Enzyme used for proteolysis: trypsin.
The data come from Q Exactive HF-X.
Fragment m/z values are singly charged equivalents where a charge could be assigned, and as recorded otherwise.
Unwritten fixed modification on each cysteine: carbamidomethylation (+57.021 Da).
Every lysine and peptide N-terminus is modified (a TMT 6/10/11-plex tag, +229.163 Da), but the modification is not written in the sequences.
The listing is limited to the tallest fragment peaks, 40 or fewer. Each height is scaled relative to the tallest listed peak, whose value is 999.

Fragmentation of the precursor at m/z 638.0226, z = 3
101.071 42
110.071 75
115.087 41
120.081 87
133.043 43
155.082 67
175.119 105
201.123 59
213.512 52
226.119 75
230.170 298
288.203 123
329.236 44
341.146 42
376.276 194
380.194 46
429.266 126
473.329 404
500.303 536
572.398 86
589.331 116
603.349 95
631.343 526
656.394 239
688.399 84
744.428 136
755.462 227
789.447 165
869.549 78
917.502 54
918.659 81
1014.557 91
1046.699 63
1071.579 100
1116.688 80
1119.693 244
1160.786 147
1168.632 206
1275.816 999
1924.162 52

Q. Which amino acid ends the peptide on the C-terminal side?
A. Arginine, i.e. R.

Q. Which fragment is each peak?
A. 175.119 -> y1 +R | 288.203 -> y2 +I | 589.331 -> y5 +ATE | 688.399 -> y6 +V | 789.447 -> y7 +T | 917.502 -> y8 +Q | 1014.557 -> y9 +P | 1071.579 -> y10 +G | 1168.632 -> y11 +P | 429.266 -> b3 +GAA | 500.303 -> b4 +A | 631.343 -> b5 +M | 744.428 -> b6 +I | 603.349 -> a5 | 380.194 -> int(PGPQ) | 101.071 -> immonium Q | 230.170 -> whole tag

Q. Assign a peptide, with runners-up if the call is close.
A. GAAAMIPGPQTVATEIR
Certainty: secure

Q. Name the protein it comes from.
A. Band 4.1-like protein 1 (EPB41L1, Q9H4G0), residues 765 to 781.

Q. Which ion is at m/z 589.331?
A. At m/z 589.331 the ion is y5, which denotes the last 5 residues (ATEIR), charge 1+.

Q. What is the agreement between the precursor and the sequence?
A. Expected m/z 638.0223; deviation +0.5 ppm.

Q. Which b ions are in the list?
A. b3, b4, b5 and b6.